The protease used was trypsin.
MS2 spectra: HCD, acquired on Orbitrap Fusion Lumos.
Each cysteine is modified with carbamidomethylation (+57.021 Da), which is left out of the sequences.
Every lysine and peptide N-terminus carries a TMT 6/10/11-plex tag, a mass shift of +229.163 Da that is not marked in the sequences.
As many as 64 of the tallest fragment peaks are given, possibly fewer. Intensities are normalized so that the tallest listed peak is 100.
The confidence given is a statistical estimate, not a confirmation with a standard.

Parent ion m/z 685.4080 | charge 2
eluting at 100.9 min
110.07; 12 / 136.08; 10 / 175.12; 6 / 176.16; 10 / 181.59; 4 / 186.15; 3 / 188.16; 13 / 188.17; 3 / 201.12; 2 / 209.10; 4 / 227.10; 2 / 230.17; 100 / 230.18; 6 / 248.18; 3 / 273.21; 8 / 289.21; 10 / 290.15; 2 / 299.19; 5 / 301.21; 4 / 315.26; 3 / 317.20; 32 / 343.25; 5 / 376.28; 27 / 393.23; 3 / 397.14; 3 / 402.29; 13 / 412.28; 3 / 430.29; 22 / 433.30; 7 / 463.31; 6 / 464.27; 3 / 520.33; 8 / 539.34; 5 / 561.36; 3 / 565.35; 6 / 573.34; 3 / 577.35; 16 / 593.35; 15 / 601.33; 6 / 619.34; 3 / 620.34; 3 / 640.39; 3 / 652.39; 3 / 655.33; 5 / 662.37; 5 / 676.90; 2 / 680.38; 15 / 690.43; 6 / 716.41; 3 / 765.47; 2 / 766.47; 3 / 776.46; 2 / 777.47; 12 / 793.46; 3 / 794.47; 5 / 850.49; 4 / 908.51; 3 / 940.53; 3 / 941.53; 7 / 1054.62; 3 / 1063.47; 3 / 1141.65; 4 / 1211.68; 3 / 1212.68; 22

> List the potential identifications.
SLYSLGGSK
Certainty: 99%

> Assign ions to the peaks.
imm Y = 136.08, int SL = 201.12, cleaved tag = 230.17, a(1) = 289.21, b(1) = 317.20, y(1) = 376.28, a(2) = 402.29, b(2)-H2O = 412.28, b(2) = 430.29, y(2) = 463.31, y(3) = 520.33, a(3) = 565.35, y(4) = 577.35, b(3) = 593.35, a(4) = 652.39, b(4)-H2O = 662.37, b(4) = 680.38, y(5) = 690.43, a(5) = 765.47, y(6) = 777.47, b(5) = 793.46, b(6) = 850.49, y(7) = 940.53

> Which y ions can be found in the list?
y1, y2, y3, y4, y5, y6 and y7.

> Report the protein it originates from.
IF rod domain-containing protein (A0A4X1W691), residues 59 to 67 (not unique: other genes encoding it, 24).